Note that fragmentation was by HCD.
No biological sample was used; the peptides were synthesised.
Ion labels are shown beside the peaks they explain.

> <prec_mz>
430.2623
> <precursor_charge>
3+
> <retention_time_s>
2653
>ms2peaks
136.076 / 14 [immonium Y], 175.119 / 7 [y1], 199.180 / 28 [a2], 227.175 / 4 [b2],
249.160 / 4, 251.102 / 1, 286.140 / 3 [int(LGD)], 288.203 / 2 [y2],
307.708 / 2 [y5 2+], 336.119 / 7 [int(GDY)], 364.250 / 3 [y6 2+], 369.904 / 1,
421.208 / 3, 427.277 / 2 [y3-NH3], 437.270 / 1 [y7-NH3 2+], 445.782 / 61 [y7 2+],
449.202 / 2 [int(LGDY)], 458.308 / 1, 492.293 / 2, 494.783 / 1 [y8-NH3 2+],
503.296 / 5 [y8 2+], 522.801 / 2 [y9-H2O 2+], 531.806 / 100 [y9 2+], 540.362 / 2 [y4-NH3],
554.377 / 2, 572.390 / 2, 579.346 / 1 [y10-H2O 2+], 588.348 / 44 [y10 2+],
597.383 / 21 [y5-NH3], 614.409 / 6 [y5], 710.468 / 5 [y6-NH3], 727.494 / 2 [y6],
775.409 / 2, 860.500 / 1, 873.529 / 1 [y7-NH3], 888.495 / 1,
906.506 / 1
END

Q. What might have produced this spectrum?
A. LLGDYIGIRLR (99%)

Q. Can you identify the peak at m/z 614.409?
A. m/z 614.409: y5, the last 5 residues (GIRLR), charge 1+.